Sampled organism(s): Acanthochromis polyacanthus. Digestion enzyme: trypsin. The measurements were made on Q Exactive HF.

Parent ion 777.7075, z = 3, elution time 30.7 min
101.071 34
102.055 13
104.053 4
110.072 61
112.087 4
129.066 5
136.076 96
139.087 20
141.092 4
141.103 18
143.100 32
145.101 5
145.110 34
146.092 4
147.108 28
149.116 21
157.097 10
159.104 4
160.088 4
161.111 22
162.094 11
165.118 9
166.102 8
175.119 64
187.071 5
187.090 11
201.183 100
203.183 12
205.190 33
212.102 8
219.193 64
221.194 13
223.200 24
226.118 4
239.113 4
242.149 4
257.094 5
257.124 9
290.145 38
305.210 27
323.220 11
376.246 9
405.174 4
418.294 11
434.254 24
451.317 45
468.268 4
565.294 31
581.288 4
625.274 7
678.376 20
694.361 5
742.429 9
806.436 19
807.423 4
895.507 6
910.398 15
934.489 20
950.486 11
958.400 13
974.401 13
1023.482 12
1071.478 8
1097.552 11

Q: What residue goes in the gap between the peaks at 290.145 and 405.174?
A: The two peaks differ by 115.029; this matches aspartate (D), residue mass 115.027.

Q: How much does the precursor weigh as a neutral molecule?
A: Computed: 2330.101 Da. Method: (m/z − 1.00728) × 3.

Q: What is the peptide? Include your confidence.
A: (itraq8)-EMLQQYFIGEVHM(ox)DDR (confidence 0.99)

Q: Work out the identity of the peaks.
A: 136.08 (imm. Y), 175.12 (y1), 110.07 (imm. H), 290.15 (y2), 101.07 (imm. Q), 565.29 (b2), 305.21 (cleaved tag), 434.25 (b1), 678.38 (b3), 934.49 (b5), 806.44 (b4), 910.40 (y8-CH4SO), 102.06 (imm. E), 974.40 (y8), 1023.48 (y9-CH4SO), 1097.55 (b6), 112.09 (imm. R-NH3), 104.05 (imm. M), 405.17 (y3)

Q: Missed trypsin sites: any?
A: There are none.

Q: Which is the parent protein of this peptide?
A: Cytochrome b5 type B (A0A3Q1G858), residues 98 to 113.

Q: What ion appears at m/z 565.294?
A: m/z 565.294 is assigned as b2, that is, the first 2 residues (EM), charge 1+.

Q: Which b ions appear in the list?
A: b1, b2, b3, b4, b5 and b6.